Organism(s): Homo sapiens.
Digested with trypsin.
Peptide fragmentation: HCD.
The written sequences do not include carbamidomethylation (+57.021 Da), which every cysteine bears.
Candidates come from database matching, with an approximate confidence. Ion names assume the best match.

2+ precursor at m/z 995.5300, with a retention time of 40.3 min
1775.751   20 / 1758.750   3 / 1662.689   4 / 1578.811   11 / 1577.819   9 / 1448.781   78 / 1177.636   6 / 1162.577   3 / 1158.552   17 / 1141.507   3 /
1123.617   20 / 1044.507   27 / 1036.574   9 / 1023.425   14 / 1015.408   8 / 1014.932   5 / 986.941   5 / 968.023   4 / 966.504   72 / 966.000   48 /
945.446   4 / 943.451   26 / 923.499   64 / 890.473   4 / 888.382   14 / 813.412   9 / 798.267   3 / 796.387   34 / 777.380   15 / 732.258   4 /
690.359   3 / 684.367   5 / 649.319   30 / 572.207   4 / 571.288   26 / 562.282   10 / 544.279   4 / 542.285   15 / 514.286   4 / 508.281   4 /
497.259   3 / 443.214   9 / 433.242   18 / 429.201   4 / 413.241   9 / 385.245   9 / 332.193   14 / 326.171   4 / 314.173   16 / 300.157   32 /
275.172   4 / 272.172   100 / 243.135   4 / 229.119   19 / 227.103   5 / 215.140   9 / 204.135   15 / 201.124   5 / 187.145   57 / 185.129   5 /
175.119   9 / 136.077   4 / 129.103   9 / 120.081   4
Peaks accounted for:
175.119  y1 +R
272.172  y2 +P
571.288  y5 +PSD
684.367  y6 +L
923.499  y9 +PAA
1036.574  y10 +L
1123.617  y11 +S
1448.781  y14 +PEV
1577.819  y15 +E
229.119  b2 +VE
300.157  b3 +A
413.241  b4 +L
542.285  b5 +E
201.124  a2
385.245  a4
514.286  a5
314.173  internal EAL
326.171  internal PEV
443.214  internal EALE
1578.811  y15 M+1
Candidate sequences:
1. VEALEPEVSLPAALPSDPR	99%
Modified residues: none; Elemental formula: C88H144N22O30; Calculated mass: 1989.0419 Da; Precursor error: +1.8 ppm; Explained intensity: 44%; From protein: Immediate early response gene 2 protein (IER2, Q9BTL4); Location: 52-70; Neutral mass: 1989.045 Da; Stretches of unproven order: V1-E2, P6-V8, P11-A13, P15-D17